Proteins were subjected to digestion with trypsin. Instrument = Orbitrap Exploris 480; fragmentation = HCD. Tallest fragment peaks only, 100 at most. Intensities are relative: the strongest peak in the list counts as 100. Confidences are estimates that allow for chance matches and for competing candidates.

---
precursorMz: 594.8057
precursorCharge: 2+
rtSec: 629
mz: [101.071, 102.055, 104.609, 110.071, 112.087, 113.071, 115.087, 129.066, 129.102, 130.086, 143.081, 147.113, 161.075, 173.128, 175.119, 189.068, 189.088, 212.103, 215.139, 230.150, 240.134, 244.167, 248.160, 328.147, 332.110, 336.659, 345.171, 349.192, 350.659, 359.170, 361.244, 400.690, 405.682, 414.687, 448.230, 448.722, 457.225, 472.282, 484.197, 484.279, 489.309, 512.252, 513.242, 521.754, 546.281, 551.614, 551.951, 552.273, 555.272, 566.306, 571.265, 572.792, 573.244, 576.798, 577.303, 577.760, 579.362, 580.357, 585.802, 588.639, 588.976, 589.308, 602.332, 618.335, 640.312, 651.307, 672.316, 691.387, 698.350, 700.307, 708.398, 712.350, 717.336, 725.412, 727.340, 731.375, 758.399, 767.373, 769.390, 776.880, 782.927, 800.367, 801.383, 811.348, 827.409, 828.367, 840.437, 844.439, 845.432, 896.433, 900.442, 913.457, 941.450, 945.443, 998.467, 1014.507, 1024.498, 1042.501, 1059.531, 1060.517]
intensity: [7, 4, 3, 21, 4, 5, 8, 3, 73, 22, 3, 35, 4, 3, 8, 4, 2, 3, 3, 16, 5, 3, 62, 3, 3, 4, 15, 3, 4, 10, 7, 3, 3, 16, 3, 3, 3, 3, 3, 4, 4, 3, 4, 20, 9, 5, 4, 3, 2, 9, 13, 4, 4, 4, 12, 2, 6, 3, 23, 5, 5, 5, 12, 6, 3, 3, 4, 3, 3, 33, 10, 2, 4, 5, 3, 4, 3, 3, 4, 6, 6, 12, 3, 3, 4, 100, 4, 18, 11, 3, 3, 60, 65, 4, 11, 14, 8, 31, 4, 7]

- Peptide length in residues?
  A total of 10 residues.

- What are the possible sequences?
  GMRPEEQITK
Confidence: 99%

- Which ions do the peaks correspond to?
  147.113  y1 +K
248.160  y2 +T
361.244  y3 +I
489.309  y4 +Q
844.439  y7 +PEE
189.068  b2 +GM
345.171  b3 +R
571.265  b5 +PE
700.307  b6 +E
350.659  b6++
828.367  b7 +Q
414.687  b7++
941.450  b8 +I
1042.501  b9 +T
521.754  b9++
129.102  y1-H2O
130.086  y1-NH3
230.150  y2-H2O
472.282  y4-NH3
827.409  y7-NH3
328.147  b3-NH3
811.348  b7-NH3
405.682  b7-H2O++
1024.498  b9-H2O
513.242  b9-NH3++
161.075  a2
672.316  a6
800.367  a7
913.457  a8
1014.507  a9
585.802  precursor-H2O++
215.139  internal-IT
101.071  imm(Q)
102.055  imm(E)
112.087  imm(R-NH3)

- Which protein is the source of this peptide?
  Carbohydrate-selective porin OprB (Amuc_2127, B2UPQ8), residues 60 to 69.

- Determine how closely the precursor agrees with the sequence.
  Theory gives m/z 594.8057; the error is then 0.0 ppm.

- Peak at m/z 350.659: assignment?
  That peak, m/z 350.659, is b6++: the first 6 residues (GMRPEE), charge 2+.